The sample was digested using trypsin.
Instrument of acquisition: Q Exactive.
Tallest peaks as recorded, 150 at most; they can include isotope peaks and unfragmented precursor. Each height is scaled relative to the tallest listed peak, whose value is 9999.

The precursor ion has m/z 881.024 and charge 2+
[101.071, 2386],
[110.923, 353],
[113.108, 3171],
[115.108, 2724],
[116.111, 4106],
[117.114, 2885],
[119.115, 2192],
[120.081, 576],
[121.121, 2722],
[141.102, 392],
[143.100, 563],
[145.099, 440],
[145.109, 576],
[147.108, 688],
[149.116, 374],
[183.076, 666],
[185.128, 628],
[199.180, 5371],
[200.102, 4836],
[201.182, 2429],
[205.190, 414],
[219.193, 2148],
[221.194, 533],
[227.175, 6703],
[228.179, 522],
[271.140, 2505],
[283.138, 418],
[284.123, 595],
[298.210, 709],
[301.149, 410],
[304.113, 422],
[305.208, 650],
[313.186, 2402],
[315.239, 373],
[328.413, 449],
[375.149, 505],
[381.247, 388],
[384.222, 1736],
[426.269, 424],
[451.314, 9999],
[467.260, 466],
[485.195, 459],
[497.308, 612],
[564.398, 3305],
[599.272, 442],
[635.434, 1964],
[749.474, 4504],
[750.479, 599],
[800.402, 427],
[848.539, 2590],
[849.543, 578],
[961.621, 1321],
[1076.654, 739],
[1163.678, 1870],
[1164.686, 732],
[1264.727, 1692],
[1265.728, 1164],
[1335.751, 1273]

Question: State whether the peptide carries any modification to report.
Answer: Yes, an iTRAQ 8-plex tag on K14.

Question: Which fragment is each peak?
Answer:
m/z 451.314: y1 +K[iTRAQ8plex]
m/z 564.398: y2 +I
m/z 635.434: y3 +A
m/z 749.474: y4 +N
m/z 848.539: y5 +V
m/z 961.621: y6 +L
m/z 1076.654: y7 +D
m/z 1163.678: y8 +S
m/z 1264.727: y9 +T
m/z 1335.751: y10 +A
m/z 227.175: b2 +IL
m/z 298.210: b3 +A
m/z 426.269: b4 +Q
m/z 497.308: b5 +A
m/z 800.402: b8 +TSD
m/z 199.180: a2
m/z 185.128: int LA
m/z 200.102: int AQ
m/z 271.140: int AQA
m/z 283.138: int QAT-H2O
m/z 301.149: int QAT
m/z 304.113: int TSD
m/z 313.186: int LAQ
m/z 375.149: int ATSD
m/z 384.222: int LAQA
m/z 101.071: immonium Q
m/z 305.208: intact tag
m/z 113.108: reporter ion
m/z 115.108: reporter ion
m/z 116.111: reporter ion
m/z 117.114: reporter ion
m/z 119.115: reporter ion
m/z 121.121: reporter ion
m/z 228.179: b2 isotope
m/z 750.479: y4 isotope
m/z 849.543: y5 isotope
m/z 1164.686: y8 isotope
m/z 1265.728: y9 isotope

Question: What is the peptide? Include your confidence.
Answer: ILAQATSDLVNAIK[iTRAQ8plex] - 99%

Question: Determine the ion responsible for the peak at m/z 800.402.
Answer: The peak at m/z 800.402 is the ion b8, which here means the first 8 residues (ILAQATSD), charge 1+.

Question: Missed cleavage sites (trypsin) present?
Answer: None were missed.

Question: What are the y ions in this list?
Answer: y1, y2, y3, y4, y5, y6, y7, y8, y9 and y10.